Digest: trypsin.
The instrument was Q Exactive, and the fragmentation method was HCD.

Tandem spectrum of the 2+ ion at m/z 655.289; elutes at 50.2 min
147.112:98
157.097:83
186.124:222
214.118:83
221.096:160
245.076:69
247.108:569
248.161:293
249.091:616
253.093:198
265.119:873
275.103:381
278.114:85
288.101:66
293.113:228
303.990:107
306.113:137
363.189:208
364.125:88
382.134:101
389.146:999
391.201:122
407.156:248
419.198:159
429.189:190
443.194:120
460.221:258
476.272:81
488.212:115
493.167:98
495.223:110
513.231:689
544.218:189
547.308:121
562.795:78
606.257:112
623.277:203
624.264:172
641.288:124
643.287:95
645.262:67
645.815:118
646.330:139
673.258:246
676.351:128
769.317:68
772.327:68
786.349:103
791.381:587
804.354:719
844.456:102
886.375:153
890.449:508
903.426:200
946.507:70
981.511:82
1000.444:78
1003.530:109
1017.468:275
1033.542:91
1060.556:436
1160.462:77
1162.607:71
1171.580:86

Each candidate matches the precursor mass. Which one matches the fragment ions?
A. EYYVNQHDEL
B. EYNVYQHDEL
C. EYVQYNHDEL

B, which is EYNVYQHDEL.

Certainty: 0.99
Fragment assignments:
- 186.12: internal NV-CO
- 214.12: internal NV
- 245.08: internal DE
- 253.09: internal HD
- 265.12: a2
- 275.10: b2-H2O
- 278.11: internal YN
- 293.11: b2
- 364.13: internal HDE-H2O
- 382.13: internal HDE
- 389.15: b3-H2O
- 391.20: internal VYQ
- 407.16: b3
- 429.19: internal YQH
- 488.21: b4-H2O
- 495.22: y4-H2O
- 513.23: y4
- 544.22: internal YQHD
- 623.28: y5-H2O
- 624.26: y5-NH3
- 641.29: y5
- 786.35: y6-H2O
- 804.35: y6
- 903.43: y7
- 1000.44: y8-NH3
- 1017.47: y8
- 1160.46: b9-H2O
Probably co-isolated: M[Oxidation]TGLVDEAIDTK [z=2] - y1 147.11, y2 248.16, b2 249.09, b3 306.11, y3 363.19, b4 419.20, y4 476.27, y5 547.31, y6 676.35, y7 791.38, y8 890.45, y9 1003.53, y10 1060.56